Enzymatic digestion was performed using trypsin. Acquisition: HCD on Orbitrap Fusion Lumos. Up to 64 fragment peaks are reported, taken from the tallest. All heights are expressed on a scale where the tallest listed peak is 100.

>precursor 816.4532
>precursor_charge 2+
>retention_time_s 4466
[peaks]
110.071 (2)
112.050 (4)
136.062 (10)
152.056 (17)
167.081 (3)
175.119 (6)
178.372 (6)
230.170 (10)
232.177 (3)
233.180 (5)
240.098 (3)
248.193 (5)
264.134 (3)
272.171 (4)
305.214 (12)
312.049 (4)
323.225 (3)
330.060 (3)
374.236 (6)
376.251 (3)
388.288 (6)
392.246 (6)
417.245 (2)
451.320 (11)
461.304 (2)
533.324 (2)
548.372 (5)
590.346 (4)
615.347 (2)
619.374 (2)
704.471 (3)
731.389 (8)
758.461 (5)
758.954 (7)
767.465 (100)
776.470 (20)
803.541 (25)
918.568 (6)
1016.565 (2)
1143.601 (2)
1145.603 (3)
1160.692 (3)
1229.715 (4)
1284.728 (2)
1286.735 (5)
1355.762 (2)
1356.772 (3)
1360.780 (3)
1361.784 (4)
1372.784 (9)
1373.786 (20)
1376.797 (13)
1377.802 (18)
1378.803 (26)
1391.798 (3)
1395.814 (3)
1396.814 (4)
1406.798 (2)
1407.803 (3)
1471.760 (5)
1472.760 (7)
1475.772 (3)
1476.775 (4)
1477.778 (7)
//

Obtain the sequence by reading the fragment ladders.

The uncharged mass of the precursor at m/z 816.4532 (2+) is 1630.892 Da.

For the y series, read from the C-terminus and start from water plus a proton (19.018):
y1 175.119: +156.101 = R
y2 272.171: +97.052 = P
y3 704.471: +432.300 = K(+304.21)
y4 803.541: +99.070 = V
y5 918.568: +115.027 = D
y7 1160.692: +242.124 = possibly E + L/I (order not shown)
Intact peptide (MH+) less the final y ion: 471.21 = S(+79.97) with the terminal +304.21

What the steps support is [TMTpro]-S[Phospho][242.124]DVK[TMTpro]PR; they leave the rest open.

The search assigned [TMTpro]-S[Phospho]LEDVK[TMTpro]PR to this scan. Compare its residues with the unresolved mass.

LE accounts for the 242.124 gap (calc. 242.127).
Calculated mass 1630.894 Da; observed 1630.892 Da.

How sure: secure, 99%
Fragment matches: y1 175.119; y2 272.171; tag ion 305.214; y3 704.471; b4-H3PO4 731.389; prec-H3PO4++ 767.465; y4 803.541; y5 918.568; y7 1160.692